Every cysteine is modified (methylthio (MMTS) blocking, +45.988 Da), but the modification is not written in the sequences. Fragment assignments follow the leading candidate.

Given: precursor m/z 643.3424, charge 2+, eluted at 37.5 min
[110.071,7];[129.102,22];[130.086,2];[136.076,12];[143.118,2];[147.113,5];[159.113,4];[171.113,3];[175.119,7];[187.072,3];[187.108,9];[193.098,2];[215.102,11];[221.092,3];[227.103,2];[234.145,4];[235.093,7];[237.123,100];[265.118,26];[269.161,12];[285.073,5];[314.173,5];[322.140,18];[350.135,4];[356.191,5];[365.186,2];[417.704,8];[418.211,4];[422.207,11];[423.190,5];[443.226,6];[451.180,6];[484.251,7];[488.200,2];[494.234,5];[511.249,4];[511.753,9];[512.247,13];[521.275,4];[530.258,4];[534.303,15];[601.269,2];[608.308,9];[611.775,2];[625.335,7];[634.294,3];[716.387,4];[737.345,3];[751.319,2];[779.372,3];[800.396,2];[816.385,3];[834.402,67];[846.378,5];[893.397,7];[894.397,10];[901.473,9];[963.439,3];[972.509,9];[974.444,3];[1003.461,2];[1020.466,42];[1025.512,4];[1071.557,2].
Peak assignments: 129.102 -> y1-H2O | 130.086 -> y1-NH3 | 147.113 -> y1 | 187.108 -> a2 | 215.102 -> b2 | 314.173 -> b3 | 716.387 -> y6 | 901.473 -> y8 | 972.509 -> y9
Peptide call: DVVAGQEAQIQK (confidence 0.90)
Mods: none | Elemental formula: C54H92N16O20 | Theoretical neutral mass: 1284.6674 Da | Mass error: +2.2 ppm | Cleavages seen: 5 of 11 | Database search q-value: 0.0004 | Protein: Golgin subfamily A member 1 (Golga1, A6JEW1) | Location: 375-386 | Protein's organism: Rattus norvegicus | Stretches of unproven order: D1-V2, G5-Q6, E7-Q11

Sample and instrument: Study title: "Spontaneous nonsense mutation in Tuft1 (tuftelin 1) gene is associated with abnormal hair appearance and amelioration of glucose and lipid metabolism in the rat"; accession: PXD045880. Sample: Rattus norvegicus. Liver powder solubilised in 1% SDS, reduced with TCEP, alkylated with MMTS, SP4 cleanup, Lys-C/trypsin digestion, C18 desalting; 50 cm C18 nanoLC, 120 min gradient, Orbitrap Exploris 480 DDA with FAIMS (-40/-60 V). Experimental condition: strain: BXH6 recombinant inbred; material: liver; genotype: wild type. Digest: trypsin. Note that the data were acquired on Orbitrap Exploris 480 with HCD fragmentation.